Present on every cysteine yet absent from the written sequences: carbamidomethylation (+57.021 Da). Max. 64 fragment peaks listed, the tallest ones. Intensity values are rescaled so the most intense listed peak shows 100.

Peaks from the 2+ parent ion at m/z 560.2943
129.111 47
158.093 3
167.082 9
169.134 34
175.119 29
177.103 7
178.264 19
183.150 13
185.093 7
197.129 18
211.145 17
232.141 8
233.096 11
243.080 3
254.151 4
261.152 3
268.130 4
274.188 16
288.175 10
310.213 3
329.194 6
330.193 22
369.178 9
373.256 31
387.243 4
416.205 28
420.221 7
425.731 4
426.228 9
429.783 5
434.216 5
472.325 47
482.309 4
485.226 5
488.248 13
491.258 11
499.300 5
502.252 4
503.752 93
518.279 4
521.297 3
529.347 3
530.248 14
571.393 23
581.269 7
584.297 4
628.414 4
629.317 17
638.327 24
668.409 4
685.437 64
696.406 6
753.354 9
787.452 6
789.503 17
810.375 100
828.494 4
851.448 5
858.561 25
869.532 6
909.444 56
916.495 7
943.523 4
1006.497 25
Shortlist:
1) IPVGDFASASR - 99%
PTMs: none
Elemental formula: C49H78N14O16
Error: +1.8 ppm
Matched intensity: 40%
Cleavages seen: 8 of 10
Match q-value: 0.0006
Protein: Probable hydroxyacid aldolase protein (RHE_PE00326, Q2K0W7)
Residues: 76-86
Measured neutral mass: 1118.574 Da
Residues the ladder does not order: S8-S10
Fragment annotation:
158.093: y1-17
175.119: y1
183.150: a2
211.145: b2
254.151: internal PVG
310.213: b3
369.178: internal PVGD
420.221: y4
491.258: y5
503.752: y10^2+
638.327: y6
753.354: y7
810.375: y8
909.444: y9
1006.497: y10

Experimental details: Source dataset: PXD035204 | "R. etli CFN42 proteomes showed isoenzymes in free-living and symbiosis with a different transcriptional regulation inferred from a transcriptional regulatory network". organism=Rhizobium etli CFN 42. Sample details: strain: CFN42; material: free-living cells; setting: free-living culture; time: 6 h growth; medium: minimal medium with ammonium chloride and succinate. The proteins were cleaved with trypsin. The fragmentation method was HCD, and the measurements were made on LTQ.